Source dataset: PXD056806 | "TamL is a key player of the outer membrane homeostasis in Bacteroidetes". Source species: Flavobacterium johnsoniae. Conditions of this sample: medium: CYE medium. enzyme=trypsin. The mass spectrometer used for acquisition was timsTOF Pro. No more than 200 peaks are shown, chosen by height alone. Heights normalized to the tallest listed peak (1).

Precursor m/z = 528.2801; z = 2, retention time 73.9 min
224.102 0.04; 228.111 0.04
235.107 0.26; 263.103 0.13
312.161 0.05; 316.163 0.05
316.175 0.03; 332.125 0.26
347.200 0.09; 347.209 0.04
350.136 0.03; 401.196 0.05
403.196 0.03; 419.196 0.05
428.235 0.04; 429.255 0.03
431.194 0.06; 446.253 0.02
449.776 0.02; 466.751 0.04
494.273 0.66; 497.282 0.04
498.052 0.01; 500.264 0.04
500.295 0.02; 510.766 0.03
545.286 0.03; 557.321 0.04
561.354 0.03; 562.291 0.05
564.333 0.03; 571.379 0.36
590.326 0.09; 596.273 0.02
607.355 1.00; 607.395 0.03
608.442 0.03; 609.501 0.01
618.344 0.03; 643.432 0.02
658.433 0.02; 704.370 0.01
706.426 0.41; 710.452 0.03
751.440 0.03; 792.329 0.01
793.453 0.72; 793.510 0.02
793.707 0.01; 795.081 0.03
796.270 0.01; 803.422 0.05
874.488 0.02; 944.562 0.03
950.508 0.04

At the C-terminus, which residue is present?
It is arginine (R).

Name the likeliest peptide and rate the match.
{"DFSVLFATR": "99%"}

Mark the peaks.
mz,ion
347.200,y3
494.273,y4
607.355,y5
706.426,y6
793.453,y7
263.103,b2
350.136,b3
562.291,b5
590.326,y5-NH3
332.125,b3-H2O
431.194,b4-H2O
235.107,a2

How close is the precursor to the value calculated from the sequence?
That is an error of +0.9 ppm, since the calculated m/z is 528.2796.

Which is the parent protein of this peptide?
TonB-dependent receptor (BKM63_00060, A0A1J7BYD0), residues 553 to 561.